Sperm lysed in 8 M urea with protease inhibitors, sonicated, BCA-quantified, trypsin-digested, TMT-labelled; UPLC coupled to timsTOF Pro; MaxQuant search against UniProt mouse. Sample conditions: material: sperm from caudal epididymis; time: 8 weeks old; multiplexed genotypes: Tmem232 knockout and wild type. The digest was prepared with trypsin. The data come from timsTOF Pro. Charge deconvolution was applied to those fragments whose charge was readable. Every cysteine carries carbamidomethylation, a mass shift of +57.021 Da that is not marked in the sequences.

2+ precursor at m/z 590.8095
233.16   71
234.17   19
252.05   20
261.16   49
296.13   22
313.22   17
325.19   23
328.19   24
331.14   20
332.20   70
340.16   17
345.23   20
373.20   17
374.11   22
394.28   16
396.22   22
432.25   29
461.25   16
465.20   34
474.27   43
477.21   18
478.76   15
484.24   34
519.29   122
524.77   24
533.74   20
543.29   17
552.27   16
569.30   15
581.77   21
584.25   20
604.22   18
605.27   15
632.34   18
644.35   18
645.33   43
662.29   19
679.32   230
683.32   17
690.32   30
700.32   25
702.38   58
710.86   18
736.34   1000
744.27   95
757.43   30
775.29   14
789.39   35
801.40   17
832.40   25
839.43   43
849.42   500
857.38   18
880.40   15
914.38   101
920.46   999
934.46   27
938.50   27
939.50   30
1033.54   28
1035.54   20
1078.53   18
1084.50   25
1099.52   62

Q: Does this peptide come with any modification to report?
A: No reportable modification.

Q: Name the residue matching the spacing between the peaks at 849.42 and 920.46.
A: Gap: 71.04 | Match: alanine (A) | Residue mass: 71.04

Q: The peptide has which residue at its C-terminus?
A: Arginine, symbol R.

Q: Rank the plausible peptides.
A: FLALGCSSLGR, probability 0.99

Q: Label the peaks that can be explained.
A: 345.23 = y3, 432.25 = y4, 519.29 = y5, 679.32 = y6, 340.16 = y6^2, 736.34 = y7, 849.42 = y8, 920.46 = y9, 1033.54 = y10, 261.16 = b2, 332.20 = b3, 328.19 = y3-NH3, 662.29 = y6-NH3, 832.40 = y8-NH3, 233.16 = a2, 331.14 = int(LGC)

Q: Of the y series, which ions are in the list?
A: y3, y4, y5, y6, y7, y8, y9 and y10.

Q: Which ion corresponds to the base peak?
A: At m/z 736.34 the ion is y7, which denotes the last 7 residues (GCSSLGR), charge 1+.

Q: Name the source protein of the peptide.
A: Ropporin-1-like protein (Ropn1l, Q9EQ00), residues 129 to 139.

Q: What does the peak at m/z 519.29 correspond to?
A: m/z 519.29 is y5: the last 5 residues (SSLGR), charge 1+.